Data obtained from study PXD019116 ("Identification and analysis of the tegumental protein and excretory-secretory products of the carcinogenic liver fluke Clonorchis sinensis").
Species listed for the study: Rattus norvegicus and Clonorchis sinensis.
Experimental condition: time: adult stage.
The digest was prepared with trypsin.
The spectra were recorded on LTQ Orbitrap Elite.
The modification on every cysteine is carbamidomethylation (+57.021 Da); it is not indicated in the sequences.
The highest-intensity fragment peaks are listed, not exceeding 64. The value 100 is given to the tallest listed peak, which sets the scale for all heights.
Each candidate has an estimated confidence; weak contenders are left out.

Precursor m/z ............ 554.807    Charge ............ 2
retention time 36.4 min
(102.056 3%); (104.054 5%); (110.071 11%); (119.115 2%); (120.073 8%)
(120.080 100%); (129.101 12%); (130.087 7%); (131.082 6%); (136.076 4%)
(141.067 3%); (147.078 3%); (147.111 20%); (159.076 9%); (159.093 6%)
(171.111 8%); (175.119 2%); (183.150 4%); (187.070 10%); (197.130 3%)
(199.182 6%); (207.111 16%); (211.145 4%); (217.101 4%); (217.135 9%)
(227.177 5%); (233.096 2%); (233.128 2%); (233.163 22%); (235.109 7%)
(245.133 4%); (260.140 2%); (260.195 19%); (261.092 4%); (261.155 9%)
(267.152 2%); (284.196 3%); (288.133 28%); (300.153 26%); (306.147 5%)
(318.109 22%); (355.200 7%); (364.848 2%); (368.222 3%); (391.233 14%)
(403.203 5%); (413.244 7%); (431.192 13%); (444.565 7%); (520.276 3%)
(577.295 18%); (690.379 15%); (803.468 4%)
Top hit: ASFILGEMLK
ID confidence: 99%
Modifications: none | Monoisotopic mass: 1107.5998 Da | Bonds covered: 8 of 9
Identified fragments: y1 = 147.111, y2 = 260.195, y3 = 391.233, y4 = 520.276, y5 = 577.295, y6 = 690.379, y7 = 803.468, b2 = 159.076, b3 = 306.147, y1-H2O = 129.101, y1-NH3 = 130.087, b2-H2O = 141.067, b3-H2O = 288.133, a2 = 131.082, internal-LG = 171.111, internal-GE = 187.070, internal-FI-CO = 233.163, internal-FI = 261.155, internal-ILG = 284.196, internal-LGE = 300.153, internal-GEM = 318.109, internal-LGEM = 431.192, immonium E = 102.056, immonium M = 104.054, immonium F = 120.080